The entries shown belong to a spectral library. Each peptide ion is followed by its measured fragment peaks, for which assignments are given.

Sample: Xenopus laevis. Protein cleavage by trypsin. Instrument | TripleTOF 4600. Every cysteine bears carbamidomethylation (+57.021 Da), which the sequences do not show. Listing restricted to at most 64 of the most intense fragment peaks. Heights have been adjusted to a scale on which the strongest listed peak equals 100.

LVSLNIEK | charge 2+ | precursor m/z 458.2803
(201.120, 4%)
(211.123, 3%)
(213.158, 8%) (b2)
(249.166, 9%)
(280.125, 3%)
(315.168, 14%) (internal-SLN)
(316.165, 2%)
(413.730, 3%)
(427.193, 3%)
(445.243, 8%)
(449.240, 5%)
(455.291, 5%)
(499.334, 3%)
(503.283, 9%) (y4)
(540.272, 5%)
(580.304, 5%)
(616.375, 3%) (y5)
(640.332, 3%)
(644.289, 3%)
(685.386, 2%) (y6-H2O)
(703.406, 100%) (y6)
(730.434, 3%)
(784.478, 3%)
(802.471, 14%) (y7)
(825.479, 5%)
(855.461, 2%)
(889.496, 8%)
(915.597, 17%)
(938.559, 4%)
(1099.599, 6%)
Confidence in the match: confident, 98%

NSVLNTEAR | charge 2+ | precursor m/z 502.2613
(202.080, 9%) (b2)
(229.122, 4%)
(237.116, 6%)
(246.155, 8%) (y2)
(251.117, 4%)
(255.148, 3%)
(256.126, 7%)
(266.114, 5%)
(283.140, 9%) (b3-H2O)
(284.129, 9%) (b3-NH3)
(301.152, 26%) (b3)
(352.192, 4%) (y6^2)
(375.183, 4%)
(397.216, 5%)
(409.226, 4%)
(411.170, 5%)
(414.228, 6%) (b4)
(429.151, 3%)
(476.242, 12%) (y4)
(510.233, 4%)
(518.264, 5%)
(528.242, 3%)
(551.262, 4%)
(556.263, 4%)
(559.301, 5%)
(573.277, 10%)
(590.294, 56%) (y5)
(685.369, 4%) (y6-H2O)
(686.349, 10%) (y6-NH3)
(703.379, 100%) (y6)
(738.333, 2%)
(776.383, 3%)
(785.434, 4%)
(791.406, 4%)
(802.451, 46%) (y7)
(809.374, 4%)
(811.386, 2%) (b8-H2O)
(815.423, 2%)
(882.450, 5%)
(889.475, 5%) (y8)
(894.460, 4%)
(899.469, 24%)
(915.495, 3%)
(916.513, 7%)
(940.532, 3%)
(967.479, 3%)
(968.522, 3%)
(979.521, 8%)
(985.509, 15%)
(1004.562, 5%)
(1160.577, 4%)
(1303.603, 5%)
(1307.608, 2%)
(1326.661, 2%)
(1335.675, 3%)
(1390.634, 8%)
Confidence in the match: confident, 99%

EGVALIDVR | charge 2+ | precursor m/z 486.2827
(240.129, 18%)
(268.127, 21%) (b3-H2O)
(274.189, 100%) (y2)
(286.143, 15%) (b3)
(311.169, 7%)
(339.165, 31%) (b4-H2O)
(371.196, 7%)
(389.220, 24%) (y3)
(452.246, 10%)
(469.060, 7%)
(502.302, 57%) (y4)
(537.334, 6%)
(556.354, 4%)
(613.394, 4%)
(615.392, 50%) (y5)
(626.369, 7%)
(655.328, 4%)
(686.429, 85%) (y6)
(786.474, 6%)
(842.547, 7%)
(843.531, 2%)
Confidence in the match: confident, 99%